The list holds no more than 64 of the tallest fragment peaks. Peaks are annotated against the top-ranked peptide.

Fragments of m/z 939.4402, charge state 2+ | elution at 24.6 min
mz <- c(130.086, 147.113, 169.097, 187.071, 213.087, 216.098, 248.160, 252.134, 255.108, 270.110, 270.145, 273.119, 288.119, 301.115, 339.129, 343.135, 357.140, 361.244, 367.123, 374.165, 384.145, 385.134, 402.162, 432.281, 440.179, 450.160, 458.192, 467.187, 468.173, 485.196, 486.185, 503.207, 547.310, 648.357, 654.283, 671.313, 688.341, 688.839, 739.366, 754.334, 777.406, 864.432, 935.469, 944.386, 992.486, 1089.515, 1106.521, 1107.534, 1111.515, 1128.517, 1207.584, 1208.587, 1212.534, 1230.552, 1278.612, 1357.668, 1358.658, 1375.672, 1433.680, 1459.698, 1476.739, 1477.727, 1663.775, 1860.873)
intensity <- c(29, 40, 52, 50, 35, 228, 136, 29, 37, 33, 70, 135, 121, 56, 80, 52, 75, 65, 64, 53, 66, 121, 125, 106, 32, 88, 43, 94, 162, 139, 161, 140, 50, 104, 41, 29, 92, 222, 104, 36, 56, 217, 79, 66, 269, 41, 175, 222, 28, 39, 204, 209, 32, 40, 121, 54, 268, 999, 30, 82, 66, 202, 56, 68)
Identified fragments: 147.113 [y1] | 248.160 [y2] | 361.244 [y3] | 432.281 [y4] | 547.310 [y5] | 648.357 [y6] | 777.406 [y7] | 864.432 [y8] | 935.469 [y9] | 992.486 [y10] | 1106.521 [y11] | 1207.584 [y12] | 1278.612 [y13] | 1375.672 [y14] | 688.341 [y14^2] | 216.098 [b2] | 273.119 [b3] | 402.162 [b4] | 503.207 [b5] | 130.086 [y1-NH3] | 1089.515 [y11-NH3] | 1357.668 [y14-H2O] | 1358.658 [y14-NH3] | 1459.698 [y15-NH3] | 255.108 [b3-H2O] | 385.134 [b4-NH3] | 485.196 [b5-H2O] | 486.185 [b5-NH3] | 754.334 [b8-H2O] | 374.165 [a4] | 169.097 [internal-PA] | 187.071 [internal-GE] | 252.134 [internal-TPA-H2O] | 270.110 [internal-GET-H2O] | 270.145 [internal-TPA] | 288.119 [internal-GET] | 301.115 [internal-NGE] | 1107.534 [y11 isotope] | 1208.587 [y12 isotope]
What it could be:
  TNGETPATNGASETDALTK	firm
Mass error: +0.4 ppm; Source protein: Uncharacterized protein (SMACR_01844, A0A8S9A3L2); Protein positions: 302-320; Observed mass: 1876.866 Da; Order not fixed by the main ion series: T1-N2

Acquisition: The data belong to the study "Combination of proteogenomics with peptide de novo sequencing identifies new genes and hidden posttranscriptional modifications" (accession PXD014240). The sample was obtained from Sordaria macrospora. The sample: strain: R19027 (wild type); genotype: wild type; genome: PRJNA391581; material: mycelium; time: 7 days; medium: BMM liquid medium; method: trypsin digestion, pH 8. The digestion used trypsin.